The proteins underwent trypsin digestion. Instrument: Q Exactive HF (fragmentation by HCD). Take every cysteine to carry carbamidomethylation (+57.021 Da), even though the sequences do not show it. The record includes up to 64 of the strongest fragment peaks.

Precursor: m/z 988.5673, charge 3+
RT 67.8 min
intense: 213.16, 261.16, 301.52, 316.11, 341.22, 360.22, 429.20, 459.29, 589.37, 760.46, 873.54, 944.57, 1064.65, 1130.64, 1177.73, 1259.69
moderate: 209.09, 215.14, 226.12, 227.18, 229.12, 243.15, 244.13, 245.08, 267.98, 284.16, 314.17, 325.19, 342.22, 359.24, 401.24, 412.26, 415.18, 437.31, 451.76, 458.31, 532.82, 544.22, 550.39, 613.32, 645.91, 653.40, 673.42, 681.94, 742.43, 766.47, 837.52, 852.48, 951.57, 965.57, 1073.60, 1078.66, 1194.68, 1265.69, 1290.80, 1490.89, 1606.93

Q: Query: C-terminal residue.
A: The residue is lysine (K).

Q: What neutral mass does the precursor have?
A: The value is 2962.680 Da, the product of (m/z − 1.00728) and 3.

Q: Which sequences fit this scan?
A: VIQAGGSKPLLIIAEDVEGEALSTLVVNK
Posterior probability: 0.99

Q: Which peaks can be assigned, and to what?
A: 213.16 is b2, 215.14 is int. TL, 227.18 is int. LL, 229.12 is int. VE, 243.15 is y2-H2O, 244.13 is y2-NH3, 245.08 is int. ED, 261.16 is y2, 314.17 is int. IAE, 316.11 is int. AED, 341.22 is b3, 360.22 is y3, 412.26 is b4, 415.18 is int. AEDV, 429.20 is int. IAED, 437.31 is int. PLLI, 459.29 is y4, 532.82 is b11++, 550.39 is int. PLLII, 589.37 is b12++, 613.32 is b7, 645.91 is b13++, 673.42 is y6, 742.43 is y7-H2O, 760.46 is y7, 873.54 is y8, 944.57 is y9, 951.57 is b10, 1064.65 is b11, 1073.60 is y10, 1130.64 is y11, 1177.73 is b12, 1259.69 is y12, 1290.80 is b13, 1490.89 is b15